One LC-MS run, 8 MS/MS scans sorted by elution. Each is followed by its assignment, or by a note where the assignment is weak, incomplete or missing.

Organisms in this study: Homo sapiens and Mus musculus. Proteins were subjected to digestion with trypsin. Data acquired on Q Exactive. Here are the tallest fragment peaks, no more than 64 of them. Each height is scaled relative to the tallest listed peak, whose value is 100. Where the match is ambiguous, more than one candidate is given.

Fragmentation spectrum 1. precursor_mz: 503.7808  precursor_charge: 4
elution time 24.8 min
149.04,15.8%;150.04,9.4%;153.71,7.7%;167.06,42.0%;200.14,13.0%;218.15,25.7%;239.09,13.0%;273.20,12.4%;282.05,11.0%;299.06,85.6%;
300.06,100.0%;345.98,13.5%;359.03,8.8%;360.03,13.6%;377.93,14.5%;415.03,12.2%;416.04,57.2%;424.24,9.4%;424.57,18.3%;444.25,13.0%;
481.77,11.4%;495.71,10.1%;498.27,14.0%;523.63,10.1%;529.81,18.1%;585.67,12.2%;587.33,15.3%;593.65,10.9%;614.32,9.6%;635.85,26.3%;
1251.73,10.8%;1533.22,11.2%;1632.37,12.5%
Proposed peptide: AGEKVEKPDTKEKKPEAK, probability 0.90
Mods: none | Monoisotopic mass: 2011.0950 Da | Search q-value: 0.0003 | Measured neutral mass: 2011.094 Da
Ions assigned:
149.04,15.8% ?;150.04,9.4% ?;153.71,7.7% ?;167.06,42.0% ?;200.14,13.0% y2-H2O;218.15,25.7% y2;239.09,13.0% ?;273.20,12.4% ?;282.05,11.0% ?;299.06,85.6% ?;
300.06,100.0% ?;345.98,13.5% ?;359.03,8.8% ?;360.03,13.6% ?;377.93,14.5% ?;415.03,12.2% ?;416.04,57.2% ?;424.24,9.4% y11+++;424.57,18.3% ?;444.25,13.0% y4;
481.77,11.4% ?;495.71,10.1% ?;498.27,14.0% ?;523.63,10.1% b14+++;529.81,18.1% y9++;585.67,12.2% y15+++;587.33,15.3% y10++;593.65,10.9% ?;614.32,9.6% b6;635.85,26.3% y11++;
1251.73,10.8% ?;1533.22,11.2% ?;1632.37,12.5% ?

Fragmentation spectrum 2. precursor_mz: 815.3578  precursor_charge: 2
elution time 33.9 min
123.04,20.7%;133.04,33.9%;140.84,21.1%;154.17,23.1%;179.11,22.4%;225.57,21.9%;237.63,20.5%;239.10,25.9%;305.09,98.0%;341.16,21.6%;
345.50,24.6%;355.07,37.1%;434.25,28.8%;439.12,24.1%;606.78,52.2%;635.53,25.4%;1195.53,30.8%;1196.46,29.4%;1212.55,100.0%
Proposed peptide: SGC[Carbamidomethyl]IPENHGEDMRK, probability 0.60; else another sequence or form, probability 0.40
Measured neutral mass: 1628.701 Da
Ions assigned:
123.04,20.7% ?;133.04,33.9% imm C(cam);140.84,21.1% ?;154.17,23.1% ?;179.11,22.4% ?;225.57,21.9% ?;237.63,20.5% ?;239.10,25.9% ?;305.09,98.0% b3;341.16,21.6% ?;
345.50,24.6% ?;355.07,37.1% ?;434.25,28.8% y3;439.12,24.1% ?;606.78,52.2% y10++;635.53,25.4% ?;1195.53,30.8% y10-NH3;1196.46,29.4% b11;1212.55,100.0% y10

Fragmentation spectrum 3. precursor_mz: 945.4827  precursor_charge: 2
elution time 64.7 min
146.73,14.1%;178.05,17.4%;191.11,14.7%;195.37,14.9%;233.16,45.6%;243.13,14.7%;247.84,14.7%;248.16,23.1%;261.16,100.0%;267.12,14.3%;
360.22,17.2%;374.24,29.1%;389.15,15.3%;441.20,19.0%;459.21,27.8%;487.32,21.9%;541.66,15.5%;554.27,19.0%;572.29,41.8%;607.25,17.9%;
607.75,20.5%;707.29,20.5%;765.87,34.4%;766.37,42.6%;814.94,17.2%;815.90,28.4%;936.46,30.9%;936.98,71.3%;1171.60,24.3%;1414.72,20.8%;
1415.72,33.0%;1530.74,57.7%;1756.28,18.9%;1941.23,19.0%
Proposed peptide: IFVPARNNMQSGVNNTK, probability 0.90
Mods: none | Monoisotopic mass: 1888.9578 Da | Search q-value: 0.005 | Measured neutral mass: 1888.951 Da
Ions assigned:
146.73,14.1% ?;178.05,17.4% ?;191.11,14.7% ?;195.37,14.9% ?;233.16,45.6% a2;243.13,14.7% ?;247.84,14.7% ?;248.16,23.1% y2;261.16,100.0% b2;267.12,14.3% ?;
360.22,17.2% b3;374.24,29.1% ?;389.15,15.3% ?;441.20,19.0% ?;459.21,27.8% y4-NH3;487.32,21.9% ?;541.66,15.5% ?;554.27,19.0% ?;572.29,41.8% ?;607.25,17.9% ?;
607.75,20.5% ?;707.29,20.5% ?;765.87,34.4% y14++;766.37,42.6% y14++ 13C;814.94,17.2% ?;815.90,28.4% ?;936.46,30.9% p-H2O++;936.98,71.3% p-NH3++;1171.60,24.3% b10;1414.72,20.8% b13;
1415.72,33.0% b13 13C;1530.74,57.7% y14;1756.28,18.9% ?;1941.23,19.0% ?

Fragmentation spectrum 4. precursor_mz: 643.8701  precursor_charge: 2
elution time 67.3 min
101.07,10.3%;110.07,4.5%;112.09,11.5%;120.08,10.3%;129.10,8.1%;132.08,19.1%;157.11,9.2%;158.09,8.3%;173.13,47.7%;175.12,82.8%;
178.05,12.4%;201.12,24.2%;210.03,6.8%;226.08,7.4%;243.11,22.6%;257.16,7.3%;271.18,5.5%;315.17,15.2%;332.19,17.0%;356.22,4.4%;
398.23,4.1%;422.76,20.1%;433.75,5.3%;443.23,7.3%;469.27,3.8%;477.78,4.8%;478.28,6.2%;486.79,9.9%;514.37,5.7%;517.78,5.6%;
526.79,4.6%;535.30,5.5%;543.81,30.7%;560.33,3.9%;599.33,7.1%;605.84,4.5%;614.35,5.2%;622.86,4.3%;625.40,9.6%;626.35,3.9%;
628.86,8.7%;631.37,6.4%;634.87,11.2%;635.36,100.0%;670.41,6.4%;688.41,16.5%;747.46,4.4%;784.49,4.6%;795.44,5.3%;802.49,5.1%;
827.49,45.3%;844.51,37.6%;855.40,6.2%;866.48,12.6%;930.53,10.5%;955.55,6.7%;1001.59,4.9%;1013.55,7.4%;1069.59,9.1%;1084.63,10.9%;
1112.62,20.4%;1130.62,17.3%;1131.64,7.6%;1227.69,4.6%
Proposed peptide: no confident match
Measured neutral mass: 1285.726 Da

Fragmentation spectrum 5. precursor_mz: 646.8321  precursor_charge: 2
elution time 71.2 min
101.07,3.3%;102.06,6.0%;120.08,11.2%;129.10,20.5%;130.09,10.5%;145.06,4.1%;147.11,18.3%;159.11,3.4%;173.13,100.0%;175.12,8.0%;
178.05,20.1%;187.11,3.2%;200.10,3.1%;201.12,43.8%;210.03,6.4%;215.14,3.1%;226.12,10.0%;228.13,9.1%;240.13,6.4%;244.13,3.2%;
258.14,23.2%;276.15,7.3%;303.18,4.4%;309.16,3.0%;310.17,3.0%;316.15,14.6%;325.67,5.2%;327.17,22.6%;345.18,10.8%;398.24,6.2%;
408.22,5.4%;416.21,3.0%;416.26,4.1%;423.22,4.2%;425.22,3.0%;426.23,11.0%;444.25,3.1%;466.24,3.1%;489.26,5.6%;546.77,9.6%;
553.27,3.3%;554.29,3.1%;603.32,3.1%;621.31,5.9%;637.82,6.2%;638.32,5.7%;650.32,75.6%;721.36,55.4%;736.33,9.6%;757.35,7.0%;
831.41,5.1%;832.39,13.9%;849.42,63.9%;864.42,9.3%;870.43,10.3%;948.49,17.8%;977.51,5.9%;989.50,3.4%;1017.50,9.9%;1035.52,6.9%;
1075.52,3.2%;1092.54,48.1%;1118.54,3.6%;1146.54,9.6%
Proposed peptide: SLGSVQAPSYGAR, probability 0.90
Mods: none | Monoisotopic mass: 1291.6521 Da | Measured neutral mass: 1291.650 Da
Ions assigned:
101.07,3.3% imm Q;102.06,6.0% ?;120.08,11.2% ?;129.10,20.5% ?;130.09,10.5% ?;145.06,4.1% GS internal;147.11,18.3% ?;159.11,3.4% SV-CO internal;173.13,100.0% a2;175.12,8.0% y1;
178.05,20.1% ?;187.11,3.2% SV internal;200.10,3.1% QA internal;201.12,43.8% b2;210.03,6.4% ?;215.14,3.1% ?;226.12,10.0% GSV-H2O internal;228.13,9.1% VQ internal;240.13,6.4% b3-H2O;244.13,3.2% GSV internal;
258.14,23.2% b3;276.15,7.3% ?;303.18,4.4% y3;309.16,3.0% ?;310.17,3.0% ?;316.15,14.6% ?;325.67,5.2% y6++;327.17,22.6% b4-H2O;345.18,10.8% b4;398.24,6.2% ?;
408.22,5.4% ?;416.21,3.0% y8-H2O++;416.26,4.1% ?;423.22,4.2% ?;425.22,3.0% y8++;426.23,11.0% b5-H2O;444.25,3.1% b5;466.24,3.1% y4;489.26,5.6% ?;546.77,9.6% y11++;
553.27,3.3% y5;554.29,3.1% b6-H2O;603.32,3.1% y12++;621.31,5.9% ?;637.82,6.2% p-H2O++;638.32,5.7% p-NH3++;650.32,75.6% y6;721.36,55.4% y7;736.33,9.6% ?;757.35,7.0% ?;
831.41,5.1% y8-H2O;832.39,13.9% y8-NH3;849.42,63.9% y8;864.42,9.3% ?;870.43,10.3% ?;948.49,17.8% y9;977.51,5.9% ?;989.50,3.4% ?;1017.50,9.9% ?;1035.52,6.9% y10;
1075.52,3.2% y11-NH3;1092.54,48.1% y11;1118.54,3.6% b12;1146.54,9.6% ?

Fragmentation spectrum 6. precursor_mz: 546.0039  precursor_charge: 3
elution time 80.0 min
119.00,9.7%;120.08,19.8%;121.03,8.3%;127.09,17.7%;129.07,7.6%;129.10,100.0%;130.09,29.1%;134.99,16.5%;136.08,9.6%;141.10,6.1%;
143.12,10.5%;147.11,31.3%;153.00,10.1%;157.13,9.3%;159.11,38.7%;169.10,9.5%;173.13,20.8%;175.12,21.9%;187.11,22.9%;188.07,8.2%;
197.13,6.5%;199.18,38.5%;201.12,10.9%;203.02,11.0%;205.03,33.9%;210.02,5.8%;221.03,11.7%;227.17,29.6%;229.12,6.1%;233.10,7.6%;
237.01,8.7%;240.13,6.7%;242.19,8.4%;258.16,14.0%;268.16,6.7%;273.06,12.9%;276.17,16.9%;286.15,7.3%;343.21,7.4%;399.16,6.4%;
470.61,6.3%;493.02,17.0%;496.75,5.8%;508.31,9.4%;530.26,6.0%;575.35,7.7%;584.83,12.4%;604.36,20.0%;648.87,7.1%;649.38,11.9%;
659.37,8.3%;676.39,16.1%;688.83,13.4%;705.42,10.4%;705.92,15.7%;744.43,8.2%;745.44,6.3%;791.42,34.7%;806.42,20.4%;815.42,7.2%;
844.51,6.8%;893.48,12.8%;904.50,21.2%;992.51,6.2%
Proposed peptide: ILLKKFPHLAEAQK, probability 0.90
Mods: none | Monoisotopic mass: 1634.9872 Da | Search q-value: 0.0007 | Measured neutral mass: 1634.990 Da
Ions assigned:
119.00,9.7% ?;120.08,19.8% imm F;121.03,8.3% ?;127.09,17.7% ?;129.07,7.6% ?;129.10,100.0% y1-H2O;130.09,29.1% y1-NH3;134.99,16.5% ?;136.08,9.6% ?;141.10,6.1% ?;
143.12,10.5% ?;147.11,31.3% y1;153.00,10.1% ?;157.13,9.3% ?;159.11,38.7% ?;169.10,9.5% ?;173.13,20.8% ?;175.12,21.9% ?;187.11,22.9% ?;188.07,8.2% ?;
197.13,6.5% ?;199.18,38.5% a2;201.12,10.9% ?;203.02,11.0% ?;205.03,33.9% ?;210.02,5.8% ?;221.03,11.7% ?;227.17,29.6% b2;229.12,6.1% ?;233.10,7.6% ?;
237.01,8.7% ?;240.13,6.7% ?;242.19,8.4% ?;258.16,14.0% ?;268.16,6.7% ?;273.06,12.9% ?;276.17,16.9% ?;286.15,7.3% ?;343.21,7.4% ?;399.16,6.4% ?;
470.61,6.3% y12+++;493.02,17.0% ?;496.75,5.8% ?;508.31,9.4% y13+++;530.26,6.0% ?;575.35,7.7% ?;584.83,12.4% y10++;604.36,20.0% ?;648.87,7.1% y11++;649.38,11.9% ?;
659.37,8.3% y6;676.39,16.1% ?;688.83,13.4% ?;705.42,10.4% y12++;705.92,15.7% y12++ 13C;744.43,8.2% ?;745.44,6.3% b13++;791.42,34.7% ?;806.42,20.4% ?;815.42,7.2% ?;
844.51,6.8% ?;893.48,12.8% y8;904.50,21.2% ?;992.51,6.2% ?

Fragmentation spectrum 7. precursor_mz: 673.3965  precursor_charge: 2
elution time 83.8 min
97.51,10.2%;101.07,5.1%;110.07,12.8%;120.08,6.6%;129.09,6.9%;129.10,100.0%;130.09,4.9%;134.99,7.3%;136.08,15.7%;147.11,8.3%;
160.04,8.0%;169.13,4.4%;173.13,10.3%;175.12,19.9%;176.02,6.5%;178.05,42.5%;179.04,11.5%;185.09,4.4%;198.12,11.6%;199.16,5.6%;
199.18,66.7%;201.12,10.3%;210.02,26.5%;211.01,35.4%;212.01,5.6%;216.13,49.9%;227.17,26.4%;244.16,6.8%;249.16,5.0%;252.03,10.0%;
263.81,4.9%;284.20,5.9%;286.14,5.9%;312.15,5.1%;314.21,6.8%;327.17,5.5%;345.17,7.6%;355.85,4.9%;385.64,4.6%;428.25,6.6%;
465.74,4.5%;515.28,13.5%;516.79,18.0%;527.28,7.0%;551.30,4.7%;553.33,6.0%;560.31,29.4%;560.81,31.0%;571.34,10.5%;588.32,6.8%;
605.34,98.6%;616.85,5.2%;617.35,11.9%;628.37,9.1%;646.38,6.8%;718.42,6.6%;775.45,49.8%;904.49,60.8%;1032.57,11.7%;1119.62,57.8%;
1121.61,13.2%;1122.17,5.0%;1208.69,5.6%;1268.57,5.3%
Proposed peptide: IISKEGIPGLYR, probability 0.99
Mods: none | Monoisotopic mass: 1344.7765 Da | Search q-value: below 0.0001 | Measured neutral mass: 1344.778 Da
Ions assigned:
97.51,10.2% ?;101.07,5.1% ?;110.07,12.8% ?;120.08,6.6% ?;129.09,6.9% ?;129.10,100.0% ?;130.09,4.9% ?;134.99,7.3% ?;136.08,15.7% imm Y;147.11,8.3% ?;
160.04,8.0% ?;169.13,4.4% ?;173.13,10.3% IS-CO internal;175.12,19.9% y1;176.02,6.5% ?;178.05,42.5% ?;179.04,11.5% ?;185.09,4.4% ?;198.12,11.6% SK-H2O internal;199.16,5.6% ?;
199.18,66.7% a2;201.12,10.3% IS internal;210.02,26.5% ?;211.01,35.4% ?;212.01,5.6% ?;216.13,49.9% SK internal;227.17,26.4% b2;244.16,6.8% ?;249.16,5.0% ?;252.03,10.0% ?;
263.81,4.9% ?;284.20,5.9% ?;286.14,5.9% ?;312.15,5.1% ?;314.21,6.8% b3;327.17,5.5% SKE-H2O internal;345.17,7.6% SKE internal;355.85,4.9% ?;385.64,4.6% ?;428.25,6.6% KEGI internal;
465.74,4.5% ?;515.28,13.5% ?;516.79,18.0% y9++;527.28,7.0% ?;551.30,4.7% y10-H2O++;553.33,6.0% b5-H2O;560.31,29.4% y10++;560.81,31.0% y10++ 13C;571.34,10.5% b5;588.32,6.8% y5-NH3;
605.34,98.6% y5;616.85,5.2% y11++;617.35,11.9% ?;628.37,9.1% b6;646.38,6.8% ?;718.42,6.6% y6;775.45,49.8% y7;904.49,60.8% y8;1032.57,11.7% y9;1119.62,57.8% y10;
1121.61,13.2% ?;1122.17,5.0% ?;1208.69,5.6% ?;1268.57,5.3% ?

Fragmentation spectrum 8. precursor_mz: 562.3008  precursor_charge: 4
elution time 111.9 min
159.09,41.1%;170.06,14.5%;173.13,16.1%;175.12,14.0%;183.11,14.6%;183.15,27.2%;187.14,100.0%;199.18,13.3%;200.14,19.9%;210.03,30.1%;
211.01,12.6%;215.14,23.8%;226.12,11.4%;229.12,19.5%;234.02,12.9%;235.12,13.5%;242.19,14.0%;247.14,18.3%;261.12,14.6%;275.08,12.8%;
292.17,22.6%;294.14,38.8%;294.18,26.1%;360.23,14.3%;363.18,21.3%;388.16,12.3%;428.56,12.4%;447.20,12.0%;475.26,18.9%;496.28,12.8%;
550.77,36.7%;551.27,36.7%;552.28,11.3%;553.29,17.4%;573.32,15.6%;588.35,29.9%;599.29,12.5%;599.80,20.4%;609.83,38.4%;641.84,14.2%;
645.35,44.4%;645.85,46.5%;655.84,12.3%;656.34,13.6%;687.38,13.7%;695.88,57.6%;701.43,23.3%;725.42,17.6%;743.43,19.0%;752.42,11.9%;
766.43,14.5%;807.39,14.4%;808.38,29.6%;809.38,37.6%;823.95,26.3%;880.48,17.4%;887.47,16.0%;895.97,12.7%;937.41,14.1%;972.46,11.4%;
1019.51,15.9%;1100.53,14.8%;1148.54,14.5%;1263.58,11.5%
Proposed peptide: VC[Carbamidomethyl]NLIDSGTKEGASILLDGRK, probability 0.90
Mods: carbamidomethylation on C2 | Monoisotopic mass: 2245.1736 Da | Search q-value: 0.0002 | Measured neutral mass: 2245.174 Da
Ions assigned:
159.09,41.1% y4+++;170.06,14.5% ?;173.13,16.1% ?;175.12,14.0% ?;183.11,14.6% ?;183.15,27.2% ?;187.14,100.0% ?;199.18,13.3% ?;200.14,19.9% ?;210.03,30.1% ?;
211.01,12.6% ?;215.14,23.8% ?;226.12,11.4% ?;229.12,19.5% ?;234.02,12.9% ?;235.12,13.5% ?;242.19,14.0% ?;247.14,18.3% ?;261.12,14.6% ?;275.08,12.8% ?;
292.17,22.6% ?;294.14,38.8% ?;294.18,26.1% ?;360.23,14.3% y3;363.18,21.3% ?;388.16,12.3% ?;428.56,12.4% ?;447.20,12.0% ?;475.26,18.9% y4;496.28,12.8% ?;
550.77,36.7% ?;551.27,36.7% ?;552.28,11.3% ?;553.29,17.4% ?;573.32,15.6% ?;588.35,29.9% y5;599.29,12.5% ?;599.80,20.4% ?;609.83,38.4% ?;641.84,14.2% ?;
645.35,44.4% ?;645.85,46.5% ?;655.84,12.3% ?;656.34,13.6% ?;687.38,13.7% ?;695.88,57.6% ?;701.43,23.3% y6;725.42,17.6% ?;743.43,19.0% ?;752.42,11.9% ?;
766.43,14.5% y15++;807.39,14.4% ?;808.38,29.6% ?;809.38,37.6% ?;823.95,26.3% y16++;880.48,17.4% y17++;887.47,16.0% ?;895.97,12.7% ?;937.41,14.1% ?;972.46,11.4% ?;
1019.51,15.9% ?;1100.53,14.8% ?;1148.54,14.5% ?;1263.58,11.5% ?